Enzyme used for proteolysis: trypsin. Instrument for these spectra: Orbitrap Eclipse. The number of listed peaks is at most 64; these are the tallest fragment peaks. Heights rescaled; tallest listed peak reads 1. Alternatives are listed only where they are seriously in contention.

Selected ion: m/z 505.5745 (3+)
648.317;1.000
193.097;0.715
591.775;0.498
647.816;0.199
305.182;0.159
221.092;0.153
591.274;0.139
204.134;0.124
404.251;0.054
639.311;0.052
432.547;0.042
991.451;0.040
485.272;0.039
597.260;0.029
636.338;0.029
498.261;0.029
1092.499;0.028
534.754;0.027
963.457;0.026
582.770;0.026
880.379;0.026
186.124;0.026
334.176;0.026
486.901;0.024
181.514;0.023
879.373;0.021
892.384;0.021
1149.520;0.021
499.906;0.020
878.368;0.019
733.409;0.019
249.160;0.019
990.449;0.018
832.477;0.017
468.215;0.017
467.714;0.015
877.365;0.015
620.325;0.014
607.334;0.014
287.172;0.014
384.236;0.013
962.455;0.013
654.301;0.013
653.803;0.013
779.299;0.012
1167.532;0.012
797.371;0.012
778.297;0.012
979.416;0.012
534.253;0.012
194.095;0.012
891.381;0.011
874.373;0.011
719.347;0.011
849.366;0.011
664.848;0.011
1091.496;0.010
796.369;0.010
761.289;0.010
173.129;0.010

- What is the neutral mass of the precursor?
  The expression (m/z − 1.00728) × 3 evaluates to 1513.702 Da.

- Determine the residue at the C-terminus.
  Lysine, symbol K.

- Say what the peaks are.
  186.12 [y2-H2O] | 193.10 [a2] | 204.13 [y2] | 221.09 [b2] | 287.17 [y3-H2O] | 305.18 [y3] | 334.18 [b3] | 384.24 [int(INR)] | 404.25 [y4] | 534.25 [y9 2+] | 591.27 [y10 2+] | 597.26 [b10-NH3 2+] | 636.34 [y6] | 647.82 [y11 2+] | 719.35 [b6] | 796.37 [y7] | 879.37 [b7]

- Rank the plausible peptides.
  GYINRDC(cam)MTVTGK
Certainty: confident
Other contenders: none close

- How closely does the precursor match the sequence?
  Referenced to the computed m/z of 505.5745, the error is 0.0 ppm.

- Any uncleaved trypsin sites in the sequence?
  The missed-cleavage count is 1, with no cut after R5.

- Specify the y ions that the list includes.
  y2, y3, y4, y6, y7, y9, y10 and y11.